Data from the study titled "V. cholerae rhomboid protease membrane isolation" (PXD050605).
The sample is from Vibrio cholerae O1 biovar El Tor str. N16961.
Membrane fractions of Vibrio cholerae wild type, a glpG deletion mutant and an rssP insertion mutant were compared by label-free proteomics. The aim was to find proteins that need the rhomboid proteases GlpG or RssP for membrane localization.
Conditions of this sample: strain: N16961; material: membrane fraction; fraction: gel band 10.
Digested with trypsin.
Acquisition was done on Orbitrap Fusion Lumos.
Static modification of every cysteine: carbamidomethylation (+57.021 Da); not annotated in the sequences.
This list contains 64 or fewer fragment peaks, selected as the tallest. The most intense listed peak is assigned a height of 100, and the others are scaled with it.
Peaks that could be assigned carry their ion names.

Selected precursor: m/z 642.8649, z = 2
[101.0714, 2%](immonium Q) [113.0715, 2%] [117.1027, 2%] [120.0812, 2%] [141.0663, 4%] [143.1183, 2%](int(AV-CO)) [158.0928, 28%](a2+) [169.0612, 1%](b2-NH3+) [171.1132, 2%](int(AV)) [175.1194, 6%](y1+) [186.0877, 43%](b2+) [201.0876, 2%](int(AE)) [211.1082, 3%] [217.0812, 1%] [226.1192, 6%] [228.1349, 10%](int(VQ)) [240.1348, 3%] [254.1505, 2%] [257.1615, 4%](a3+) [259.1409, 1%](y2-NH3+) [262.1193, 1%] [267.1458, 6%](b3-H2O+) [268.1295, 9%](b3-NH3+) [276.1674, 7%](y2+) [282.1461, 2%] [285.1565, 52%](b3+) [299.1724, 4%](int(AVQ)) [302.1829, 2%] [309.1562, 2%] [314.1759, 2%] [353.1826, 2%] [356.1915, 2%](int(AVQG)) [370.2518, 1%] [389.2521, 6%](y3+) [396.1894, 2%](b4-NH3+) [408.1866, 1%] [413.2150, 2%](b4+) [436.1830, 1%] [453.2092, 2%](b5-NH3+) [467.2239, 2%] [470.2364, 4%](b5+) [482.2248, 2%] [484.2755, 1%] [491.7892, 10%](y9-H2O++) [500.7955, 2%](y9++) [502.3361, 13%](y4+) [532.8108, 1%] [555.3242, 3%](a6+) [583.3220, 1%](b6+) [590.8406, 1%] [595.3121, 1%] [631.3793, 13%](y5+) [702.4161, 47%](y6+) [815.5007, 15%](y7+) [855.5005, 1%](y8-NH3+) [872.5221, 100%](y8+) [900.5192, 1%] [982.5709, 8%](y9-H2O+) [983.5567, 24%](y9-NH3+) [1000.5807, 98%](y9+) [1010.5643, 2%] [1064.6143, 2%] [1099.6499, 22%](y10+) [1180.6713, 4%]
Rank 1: NAVQGIAELITR, very strong
Modified residues: none | Elemental formula: C55H97N17O18 | Monoisotopic mass: 1283.7197 Da | Explained intensity: 91% | Bond coverage: 10 of 11 | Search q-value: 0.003 | Source protein: Cell division protein FtsZ (ftsZ, Q9KPH1) | Location: 192-203 | Precursor neutral mass: 1283.715 Da | Residues whose order the peaks leave open: N1-A2